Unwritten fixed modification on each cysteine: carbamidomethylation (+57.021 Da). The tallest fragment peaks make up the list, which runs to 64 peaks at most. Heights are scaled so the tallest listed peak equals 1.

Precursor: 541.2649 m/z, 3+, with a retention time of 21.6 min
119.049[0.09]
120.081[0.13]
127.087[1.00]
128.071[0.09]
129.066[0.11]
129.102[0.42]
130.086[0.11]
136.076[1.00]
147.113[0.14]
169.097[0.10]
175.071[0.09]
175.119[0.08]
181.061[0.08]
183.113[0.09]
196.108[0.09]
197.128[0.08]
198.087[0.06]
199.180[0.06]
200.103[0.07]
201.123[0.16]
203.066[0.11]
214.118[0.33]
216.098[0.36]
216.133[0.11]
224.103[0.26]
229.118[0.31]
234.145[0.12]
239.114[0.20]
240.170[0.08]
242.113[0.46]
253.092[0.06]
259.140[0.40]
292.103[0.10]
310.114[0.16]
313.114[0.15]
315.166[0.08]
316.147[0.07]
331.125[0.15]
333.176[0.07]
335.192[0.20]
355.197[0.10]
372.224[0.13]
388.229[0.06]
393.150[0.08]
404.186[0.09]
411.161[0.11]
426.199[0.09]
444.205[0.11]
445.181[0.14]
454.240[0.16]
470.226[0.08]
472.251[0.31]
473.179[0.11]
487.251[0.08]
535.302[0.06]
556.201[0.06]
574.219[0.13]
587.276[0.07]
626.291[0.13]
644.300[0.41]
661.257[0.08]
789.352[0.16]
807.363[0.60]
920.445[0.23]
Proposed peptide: SK(+43.01)LDSQIYGDHTSK
Confidence: likely, 70%
Alternative assignments: (+43.01)-SKLDSQIYGDHTSK - long shot, 20%
The doubt is over which residue is modified.
Fragment matches, assuming the first: 129.102 y1-H2O | 130.086 y1-NH3 | 136.076 imm(Y) | 147.113 y1 | 175.071 DS-CO internal | 198.087 SQ-H2O internal | 201.123 LD-CO internal | 203.066 DS internal | 216.098 SQ internal | 216.133 y2-H2O | 229.118 LD internal | 234.145 y2 | 239.114 HT internal | 242.113 b2-NH3 | 253.092 DH internal | 259.140 b2 | 310.114 GDH internal | 313.114 DSQ-H2O internal | 316.147 LDS internal | 331.125 DSQ internal | 335.192 y3 | 355.197 b3-NH3 | 372.224 b3 | 404.186 y7^2+ | 411.161 GDHT internal | 444.205 LDSQ internal | 454.240 y4-H2O | 470.226 b4-NH3 | 472.251 y4 | 473.179 YGDH internal | 487.251 b4 | 587.276 y5 | 626.291 y6-H2O | 644.300 y6 | 789.352 y7-H2O | 807.363 y7 | 920.445 y8

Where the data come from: Enzyme: trypsin. Fragmentation: HCD.